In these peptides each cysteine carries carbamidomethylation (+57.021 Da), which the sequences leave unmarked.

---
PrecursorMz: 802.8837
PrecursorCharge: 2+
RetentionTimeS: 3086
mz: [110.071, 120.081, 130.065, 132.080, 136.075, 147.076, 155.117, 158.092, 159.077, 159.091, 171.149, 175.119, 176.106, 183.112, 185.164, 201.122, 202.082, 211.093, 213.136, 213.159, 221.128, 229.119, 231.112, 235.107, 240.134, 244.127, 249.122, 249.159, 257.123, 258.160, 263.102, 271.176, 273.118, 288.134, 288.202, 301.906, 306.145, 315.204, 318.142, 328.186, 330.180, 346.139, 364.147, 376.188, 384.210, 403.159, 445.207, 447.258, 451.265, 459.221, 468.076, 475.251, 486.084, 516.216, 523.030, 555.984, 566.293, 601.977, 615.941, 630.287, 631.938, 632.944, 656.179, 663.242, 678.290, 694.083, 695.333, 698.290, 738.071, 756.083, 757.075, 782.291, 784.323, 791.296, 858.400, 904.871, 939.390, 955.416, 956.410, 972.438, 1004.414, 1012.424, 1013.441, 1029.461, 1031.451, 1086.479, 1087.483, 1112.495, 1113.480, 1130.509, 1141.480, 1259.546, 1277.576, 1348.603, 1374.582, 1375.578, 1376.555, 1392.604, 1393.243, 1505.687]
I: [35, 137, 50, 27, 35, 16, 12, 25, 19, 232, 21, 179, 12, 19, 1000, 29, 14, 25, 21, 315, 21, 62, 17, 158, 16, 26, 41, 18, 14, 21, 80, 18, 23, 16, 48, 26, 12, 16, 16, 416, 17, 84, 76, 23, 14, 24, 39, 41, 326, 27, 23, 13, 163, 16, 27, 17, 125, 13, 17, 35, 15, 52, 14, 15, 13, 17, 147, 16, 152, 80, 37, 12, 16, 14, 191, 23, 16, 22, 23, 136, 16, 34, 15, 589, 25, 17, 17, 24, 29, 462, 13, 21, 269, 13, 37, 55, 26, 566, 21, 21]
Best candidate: VIDFTGNYEDYLR
P(correct): 99%
Share of listed intensity explained: 77%
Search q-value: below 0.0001
Observed mass: 1603.753 Da
Order not fixed by the main ion series: none
Matched peaks:
- 120.081: F immonium
- 136.075: Y immonium
- 158.092: y(1)-NH3
- 159.077: internal-TG
- 175.119: y(1)
- 185.164: a(2)
- 201.122: internal-ID-CO
- 213.159: b(2)
- 221.128: internal-FT-CO
- 229.119: internal-ID
- 231.112: internal-FT-H2O
- 235.107: internal-DF-CO
- 249.122: internal-FT
- 263.102: internal-DF
- 271.176: y(2)-NH3
- 273.118: internal-TGN
- 288.134: internal-FTG-H2O
- 288.202: y(2)
- 306.145: internal-FTG
- 328.186: b(3)
- 346.139: internal-DFT-H2O
- 364.147: internal-DFT
- 376.188: internal-IDF
- 447.258: a(4)
- 451.265: y(3)
- 475.251: b(4)
- 566.293: y(4)
- 630.287: y(10)-H2O++
- 695.333: y(5)
- 858.400: y(6)
- 955.416: y(7)-NH3
- 972.438: y(7)
- 1029.461: y(8)
- 1112.495: y(9)-H2O
- 1113.480: y(9)-NH3
- 1130.509: y(9)
- 1277.576: y(10)
- 1374.582: y(11)-H2O
- 1375.578: y(11)-NH3
- 1392.604: y(11)
- 1505.687: y(12)

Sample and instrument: The protease here was trypsin. The fragmentation method was HCD, and the measurements were made on Q Exactive.